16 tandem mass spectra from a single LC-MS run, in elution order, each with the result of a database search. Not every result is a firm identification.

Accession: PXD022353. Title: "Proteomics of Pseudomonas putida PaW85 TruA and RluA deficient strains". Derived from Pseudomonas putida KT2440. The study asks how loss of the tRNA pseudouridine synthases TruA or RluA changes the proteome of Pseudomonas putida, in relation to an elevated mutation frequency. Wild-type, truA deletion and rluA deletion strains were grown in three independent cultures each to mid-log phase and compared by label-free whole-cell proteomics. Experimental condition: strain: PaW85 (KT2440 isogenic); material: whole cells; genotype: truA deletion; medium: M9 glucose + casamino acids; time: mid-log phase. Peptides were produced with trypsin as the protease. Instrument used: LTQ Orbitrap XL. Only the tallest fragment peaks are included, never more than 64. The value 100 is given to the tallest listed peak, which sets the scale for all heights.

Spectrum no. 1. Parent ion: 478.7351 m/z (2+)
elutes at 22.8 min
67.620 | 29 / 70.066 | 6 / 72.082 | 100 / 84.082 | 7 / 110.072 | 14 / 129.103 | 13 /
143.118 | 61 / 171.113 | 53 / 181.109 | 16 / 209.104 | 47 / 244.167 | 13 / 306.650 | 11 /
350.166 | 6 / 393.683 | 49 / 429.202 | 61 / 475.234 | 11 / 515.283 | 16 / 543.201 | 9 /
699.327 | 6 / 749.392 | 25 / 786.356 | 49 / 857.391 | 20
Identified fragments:
y2	244.167
y4	475.234
y5(2+)	306.650
y6	699.327
y6(2+)	350.166
y7	786.356
y7(2+)	393.683
y8	857.391
y8(2+)	429.202
b2	171.113
y1-18	129.103
a2	143.118
immonium P	70.066
immonium V	72.082
immonium K-17	84.082
immonium H	110.072
Likeliest peptide: VASSHC[+57.0215]APK (confident, 99%)
Calculated monoisotopic mass: 955.4546 Da | Precursor error: +1.1 ppm | Explained intensity: 77% | From protein: Acetyl-coenzyme A synthetase 1 (acsA1, Q88EH6) | Position in protein: 243-251 | Protein's organism: Pseudomonas putida | Observed mass: 955.456 Da

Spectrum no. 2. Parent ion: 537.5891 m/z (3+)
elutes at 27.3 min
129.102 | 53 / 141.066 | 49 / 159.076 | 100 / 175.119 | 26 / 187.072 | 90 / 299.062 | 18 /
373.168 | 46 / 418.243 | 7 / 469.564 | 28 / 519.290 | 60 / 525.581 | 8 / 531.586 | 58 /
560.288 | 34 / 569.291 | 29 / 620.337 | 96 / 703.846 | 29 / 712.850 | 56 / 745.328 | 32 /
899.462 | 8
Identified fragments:
y1	175.119
y4	418.243
y5	519.290
y6	620.337
y11(2+)	569.291
y14(2+)	712.850
b2	187.072
y11-18(2+)	560.288
y14-18(2+)	703.846
a2	159.076
parent-18(3+)	531.586
Likeliest peptide: GESAEHTAAHTTATAR (probable, 90%)
Calculated monoisotopic mass: 1609.7445 Da | Precursor error: +0.6 ppm | Explained intensity: 71% | From protein: Mg-dependent cytoplasmic DNase / RNase (tatD, Q88KH9) | Position in protein: 244-259 | Protein's organism: Pseudomonas putida | Observed mass: 1609.745 Da

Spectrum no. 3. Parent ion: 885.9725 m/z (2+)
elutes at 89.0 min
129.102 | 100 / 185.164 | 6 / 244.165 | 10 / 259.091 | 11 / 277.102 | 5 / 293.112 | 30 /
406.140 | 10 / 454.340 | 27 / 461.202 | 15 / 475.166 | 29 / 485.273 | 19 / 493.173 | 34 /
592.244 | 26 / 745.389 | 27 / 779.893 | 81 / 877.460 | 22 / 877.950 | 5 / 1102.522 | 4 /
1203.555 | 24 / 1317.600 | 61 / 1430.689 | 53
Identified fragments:
y2	244.165
y5	485.273
y7	745.389
y10	1102.522
y11	1203.555
y12	1317.600
y13	1430.689
y14(2+)	779.893
b4	454.340
y1-18	129.102
a2	185.164
parent-17(2+)	877.460
Likeliest peptide: LVKLNTNENPYGPSPK (confident, 99%)
Calculated monoisotopic mass: 1769.9312 Da | Precursor error: -0.4 ppm | Explained intensity: 73% | From protein: Histidinol-phosphate aminotransferase (hisC, Q88P86) | Position in protein: 26-41 | Protein's organism: Pseudomonas putida | Observed mass: 1769.930 Da

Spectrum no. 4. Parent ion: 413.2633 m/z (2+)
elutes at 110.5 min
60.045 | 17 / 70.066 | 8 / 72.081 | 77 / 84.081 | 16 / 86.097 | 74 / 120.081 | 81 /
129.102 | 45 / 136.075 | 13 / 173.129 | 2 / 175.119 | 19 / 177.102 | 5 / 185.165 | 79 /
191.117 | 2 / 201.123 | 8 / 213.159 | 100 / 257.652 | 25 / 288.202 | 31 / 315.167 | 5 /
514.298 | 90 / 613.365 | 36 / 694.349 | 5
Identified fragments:
y1	175.119
y2	288.202
y4	514.298
y4(2+)	257.652
y5	613.365
b2	213.159
a2	185.165
immonium P	70.066
immonium V	72.081
immonium L/I	86.097
Likeliest peptide: VLVPEIR (probable, 90%)
Calculated monoisotopic mass: 824.5120 Da | Precursor error: +0.1 ppm | Explained intensity: 73% | From protein: GTP pyrophosphokinase (relA, Q88MB8) | Position in protein: 292-298 | Protein's organism: Pseudomonas putida | Observed mass: 824.512 Da

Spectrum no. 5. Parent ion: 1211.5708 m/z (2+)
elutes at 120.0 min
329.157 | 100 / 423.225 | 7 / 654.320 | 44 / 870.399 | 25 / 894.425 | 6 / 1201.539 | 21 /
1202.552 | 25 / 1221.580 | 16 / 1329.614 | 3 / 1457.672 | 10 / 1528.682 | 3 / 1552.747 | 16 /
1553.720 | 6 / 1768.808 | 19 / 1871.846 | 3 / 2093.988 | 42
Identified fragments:
y3	423.225
y7	894.425
y11	1221.580
y14	1552.747
y16	1768.808
y19	2093.988
b3	329.157
b6	654.320
b8	870.399
b11	1201.539
b13	1329.614
b14	1457.672
b15	1528.682
b18	1871.846
parent-18(2+)	1202.552
Likeliest peptide: RGDPLDTDTMVGAQASQQQFEK (probable, 90%)
Calculated monoisotopic mass: 2421.1231 Da | Precursor error: +1.6 ppm | Explained intensity: 98% | From protein: Aldehyde dehydrogenase (aldB-I, Q88QE9) | Position in protein: 330-351 | Protein's organism: Pseudomonas putida | Observed mass: 2421.127 Da

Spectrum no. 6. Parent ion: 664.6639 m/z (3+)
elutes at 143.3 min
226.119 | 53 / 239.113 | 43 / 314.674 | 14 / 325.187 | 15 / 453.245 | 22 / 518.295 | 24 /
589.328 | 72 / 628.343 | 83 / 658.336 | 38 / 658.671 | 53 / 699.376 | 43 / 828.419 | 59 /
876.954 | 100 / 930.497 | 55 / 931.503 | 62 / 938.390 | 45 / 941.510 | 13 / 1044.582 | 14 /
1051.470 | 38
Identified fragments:
y5	628.343
y5(2+)	314.674
y6	699.376
y7	828.419
y8	941.510
b8	938.390
b9	1051.470
int(PQ)	226.119
int(PQV)	325.187
Likeliest peptide: KMEGYEAEILEAPQVER (probable, 90%)
Calculated monoisotopic mass: 1990.9670 Da | Precursor error: +1.4 ppm | Explained intensity: 43% | From protein: Exopolysaccharide transport protein (PP_3127, Q88I74) | Position in protein: 346-362 | Protein's organism: Pseudomonas putida | Observed mass: 1990.970 Da

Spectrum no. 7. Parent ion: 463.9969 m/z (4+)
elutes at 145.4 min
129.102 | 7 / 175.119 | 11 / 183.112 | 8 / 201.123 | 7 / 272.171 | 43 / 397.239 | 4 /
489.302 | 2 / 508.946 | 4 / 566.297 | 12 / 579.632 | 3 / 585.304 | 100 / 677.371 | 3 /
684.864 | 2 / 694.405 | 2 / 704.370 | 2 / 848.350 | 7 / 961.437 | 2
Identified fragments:
y1	175.119
y5	694.405
y6(2+)	397.239
y8(2+)	489.302
y11(2+)	684.864
y12(3+)	508.946
y14(3+)	566.297
y15(3+)	585.304
y5-17	677.371
a2	129.102
int(VT-18)	183.112
int(VT)	201.123
Likeliest peptide: VGGDRFDEAIVTYVRR (confident, 99%)
Calculated monoisotopic mass: 1851.9591 Da | Precursor error: -0.4 ppm | Explained intensity: 74% | From protein: Cell shape-determining protein MreB (mreB, Q88PB7) | Position in protein: 214-229 | Protein's organism: Pseudomonas putida | Observed mass: 1851.958 Da

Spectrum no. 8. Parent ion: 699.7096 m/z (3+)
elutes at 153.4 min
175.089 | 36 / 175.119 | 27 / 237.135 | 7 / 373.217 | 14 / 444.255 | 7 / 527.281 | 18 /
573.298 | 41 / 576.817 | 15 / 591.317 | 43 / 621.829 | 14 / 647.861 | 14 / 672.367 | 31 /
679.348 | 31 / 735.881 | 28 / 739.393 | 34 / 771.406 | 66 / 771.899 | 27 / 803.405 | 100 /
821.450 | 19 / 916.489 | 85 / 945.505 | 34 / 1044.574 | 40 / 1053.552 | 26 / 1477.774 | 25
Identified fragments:
y1	175.119
y5	573.298
y6	672.367
y7	803.405
y8	916.489
y9	1053.552
y9(2+)	527.281
y10(2+)	576.817
y13	1477.774
y13(2+)	739.393
b9	945.505
b10	1044.574
b11(2+)	591.317
b12(2+)	647.861
int(VH)	237.135
Likeliest peptide: KYGVTAPIDVHLMVSPVDR (probable, 90%)
Calculated monoisotopic mass: 2096.1088 Da | Precursor error: -0.9 ppm | Explained intensity: 69% | From protein: Ribulose-phosphate 3-epimerase (rpe, Q88QS3) | Position in protein: 58-76 | Protein's organism: Pseudomonas putida | Observed mass: 2096.107 Da

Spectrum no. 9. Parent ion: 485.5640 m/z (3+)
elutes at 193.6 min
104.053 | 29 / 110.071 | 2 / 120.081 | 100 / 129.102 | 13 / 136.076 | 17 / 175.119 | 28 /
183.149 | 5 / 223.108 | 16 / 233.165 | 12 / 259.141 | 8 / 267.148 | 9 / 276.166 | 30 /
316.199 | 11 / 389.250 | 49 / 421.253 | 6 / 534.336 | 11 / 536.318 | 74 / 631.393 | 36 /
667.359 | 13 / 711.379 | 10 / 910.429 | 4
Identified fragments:
y1	175.119
y2	276.166
y3	389.250
y4	536.318
y5	667.359
y2-17	259.141
a2	267.148
immonium M	104.053
immonium F	120.081
immonium Y	136.076
Likeliest peptide: FFSYGDAMFITR (confident, 99%)
Calculated monoisotopic mass: 1453.6700 Da | Precursor error: +0.1 ppm | Explained intensity: 74% | From protein: S-adenosylmethionine:tRNA ribosyltransferase-isomerase (queA, Q88PL8) | Position in protein: 327-338 | Protein's organism: Pseudomonas putida | Observed mass: 1453.670 Da
Probably mixed in: KVWPAELPLFVR, charge 3, m/z 485.62; its peaks: y3 421.253, y4 534.336, y5 631.393, b6 711.379

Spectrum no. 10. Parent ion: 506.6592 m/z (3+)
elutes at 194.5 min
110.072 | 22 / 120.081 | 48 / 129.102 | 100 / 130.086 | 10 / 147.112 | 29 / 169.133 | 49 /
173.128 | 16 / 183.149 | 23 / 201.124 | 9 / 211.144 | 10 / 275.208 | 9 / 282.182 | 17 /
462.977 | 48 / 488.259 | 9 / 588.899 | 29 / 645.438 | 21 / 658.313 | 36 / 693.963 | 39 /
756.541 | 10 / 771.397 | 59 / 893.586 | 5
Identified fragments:
y1	147.112
y2	275.208
y7	756.541
y8	893.586
y11(2+)	588.899
y12(2+)	645.438
y13(2+)	693.963
y13(3+)	462.977
y1-18	129.102
y1-17	130.086
int(PLA)	282.182
immonium H	110.072
Likeliest peptide: MPLAVLHALALIKK (possible, 50%); or MPIAVLHALALIKK (possible, 50%)
These differ only by I and L, which have the same mass.
Observed mass: 1516.956 Da

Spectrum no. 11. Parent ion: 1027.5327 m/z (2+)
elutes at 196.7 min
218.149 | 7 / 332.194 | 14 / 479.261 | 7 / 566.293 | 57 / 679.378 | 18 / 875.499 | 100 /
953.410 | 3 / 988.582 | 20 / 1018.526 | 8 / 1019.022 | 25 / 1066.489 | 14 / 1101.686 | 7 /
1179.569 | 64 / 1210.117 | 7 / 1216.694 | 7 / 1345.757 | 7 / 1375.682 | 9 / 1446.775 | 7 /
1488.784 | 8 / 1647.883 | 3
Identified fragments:
y2	218.149
y3	332.194
y4	479.261
y5	566.293
y6	679.378
y8	875.499
y9	988.582
y10	1101.686
y11	1216.694
y12	1345.757
y13	1446.775
y15	1647.883
b8	953.410
b9	1066.489
b10	1179.569
b12	1375.682
b13	1488.784
parent-18(2+)	1018.526
parent-17(2+)	1019.022
Likeliest peptide: KMFSNTEDLLPVISFNAK (confident, 99%)
Calculated monoisotopic mass: 2053.0554 Da | Precursor error: -2.2 ppm | Explained intensity: 98% | From protein: Protein kinase (yeaG, Q88QU0) | Position in protein: 583-600 | Protein's organism: Pseudomonas putida | Observed mass: 2053.051 Da

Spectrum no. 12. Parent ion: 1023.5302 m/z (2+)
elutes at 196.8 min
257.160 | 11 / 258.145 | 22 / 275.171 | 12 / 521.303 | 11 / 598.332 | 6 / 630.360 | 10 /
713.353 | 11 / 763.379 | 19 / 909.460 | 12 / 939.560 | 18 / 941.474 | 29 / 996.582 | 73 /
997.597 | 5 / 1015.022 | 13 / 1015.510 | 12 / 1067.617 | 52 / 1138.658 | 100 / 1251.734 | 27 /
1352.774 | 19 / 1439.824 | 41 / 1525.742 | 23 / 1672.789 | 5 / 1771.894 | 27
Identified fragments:
y2	275.171
y4	521.303
b6	598.332
b7	713.353
b9	941.474
b14	1525.742
b14(2+)	763.379
b15	1672.789
b16	1771.894
y2-18	257.160
y2-17	258.145
parent-17(2+)	1015.022
Likeliest peptide: LGRGVDDLDLNLEDFVQK (probable, 90%)
Calculated monoisotopic mass: 2045.0429 Da | Precursor error: +1.4 ppm | Explained intensity: 34% | From protein: Methionine--tRNA ligase (metG, Q88NV7) | Position in protein: 362-379 | Protein's organism: Pseudomonas putida | Observed mass: 2045.046 Da

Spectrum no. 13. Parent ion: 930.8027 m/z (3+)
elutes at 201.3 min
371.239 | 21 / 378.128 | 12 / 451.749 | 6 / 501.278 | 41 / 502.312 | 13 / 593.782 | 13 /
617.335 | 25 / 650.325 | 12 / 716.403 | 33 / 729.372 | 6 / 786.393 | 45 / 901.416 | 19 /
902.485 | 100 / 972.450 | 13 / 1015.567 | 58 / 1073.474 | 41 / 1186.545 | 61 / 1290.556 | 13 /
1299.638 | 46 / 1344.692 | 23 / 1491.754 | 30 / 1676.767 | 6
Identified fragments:
y4	502.312
y5	617.335
y6	716.403
y7	902.485
y7(2+)	451.749
y8	1015.567
y11	1344.692
y12	1491.754
b3	371.239
b9	1073.474
b10	1186.545
b10(2+)	593.782
b11	1299.638
b11(2+)	650.325
b14	1676.767
int(FDD)	378.128
Likeliest peptide: RLTPSNC[+57.0215]DELLFDDVIWVDQAKR (confident, 99%)
Calculated monoisotopic mass: 2789.3807 Da | Precursor error: +2.0 ppm | Explained intensity: 78% | From protein: Arginine deiminase (arcA, Q88P52) | Position in protein: 31-53 | Protein's organism: Pseudomonas putida | Observed mass: 2789.386 Da

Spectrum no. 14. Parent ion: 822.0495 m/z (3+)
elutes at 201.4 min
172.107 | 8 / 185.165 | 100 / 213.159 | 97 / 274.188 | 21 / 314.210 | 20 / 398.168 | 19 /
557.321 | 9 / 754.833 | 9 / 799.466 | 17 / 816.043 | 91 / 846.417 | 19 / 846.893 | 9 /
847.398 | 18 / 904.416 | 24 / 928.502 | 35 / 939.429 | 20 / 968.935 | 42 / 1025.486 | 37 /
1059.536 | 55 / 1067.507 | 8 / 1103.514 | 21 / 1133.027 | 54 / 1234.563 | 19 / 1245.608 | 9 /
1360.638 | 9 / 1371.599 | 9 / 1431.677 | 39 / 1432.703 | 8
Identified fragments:
y2	274.188
y7	846.417
y9	1103.514
y10	1234.563
y11	1371.599
y12(2+)	754.833
y14(2+)	846.893
y15(2+)	904.416
y16(2+)	968.935
y17(2+)	1025.486
y19(2+)	1133.027
b4-17	398.168
b9-17	939.429
a2	172.107
parent-18(3+)	816.043
Likeliest peptide: QASQLEDLAHHMEQGWEAEVR (confident, 99%)
Calculated monoisotopic mass: 2463.1237 Da | Precursor error: +1.2 ppm | Explained intensity: 49% | From protein: Transcriptional regulator, LysR family (PP_4539, Q88EC7) | Position in protein: 79-99 | Protein's organism: Pseudomonas putida | Observed mass: 2463.127 Da
Probably mixed in: VLADWMELEDKPVV, charge 2, m/z 822.42; its peaks: b2 213.159, y3 314.210, y8 928.502, y9 1059.536, y12 1431.677

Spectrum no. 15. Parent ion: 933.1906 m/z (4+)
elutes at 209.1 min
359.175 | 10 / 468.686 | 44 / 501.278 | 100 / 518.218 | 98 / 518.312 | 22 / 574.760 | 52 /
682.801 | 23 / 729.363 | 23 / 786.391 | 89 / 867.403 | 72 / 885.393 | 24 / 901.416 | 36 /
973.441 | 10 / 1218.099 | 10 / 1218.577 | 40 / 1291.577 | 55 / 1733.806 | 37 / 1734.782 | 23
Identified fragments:
y10	1218.577
y15	1733.806
y15(2+)	867.403
y22(2+)	1218.099
b9(2+)	468.686
b10(2+)	518.218
b11(2+)	574.760
b17(2+)	885.393
y8-17	973.441
b13-18(2+)	682.801
Likeliest peptide: HESMAGHGEVLFSMANAVKPGVFDLDDIDHFSTR (possible, 60%)
Observed mass: 3728.733 Da

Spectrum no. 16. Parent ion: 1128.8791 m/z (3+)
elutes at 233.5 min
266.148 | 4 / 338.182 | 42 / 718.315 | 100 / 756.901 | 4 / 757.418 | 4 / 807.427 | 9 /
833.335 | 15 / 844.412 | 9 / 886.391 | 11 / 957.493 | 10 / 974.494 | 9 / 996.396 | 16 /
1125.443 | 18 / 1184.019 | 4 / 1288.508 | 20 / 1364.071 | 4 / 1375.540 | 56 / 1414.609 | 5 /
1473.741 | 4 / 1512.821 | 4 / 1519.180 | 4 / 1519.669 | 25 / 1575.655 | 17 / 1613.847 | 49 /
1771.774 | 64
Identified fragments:
y6	718.315
y7	833.335
y8	996.396
y9	1125.443
y10	1288.508
y11	1375.540
y13	1575.655
y15	1771.774
y15(2+)	886.391
b8	844.412
b9	957.493
b14(2+)	756.901
b15	1613.847
b15(2+)	807.427
Likeliest peptide: KDEPFGAVIQSLNLTPVSISYEYDPC[+57.0215]DQAK (probable, 90%)
Calculated monoisotopic mass: 3383.6231 Da | Precursor error: -2.3 ppm | Explained intensity: 79% | From protein: Phospholipid/glycerol acyltransferase domain-containing protein (PP_0756, Q88PU2) | Position in protein: 252-281 | Protein's organism: Pseudomonas putida | Observed mass: 3383.615 Da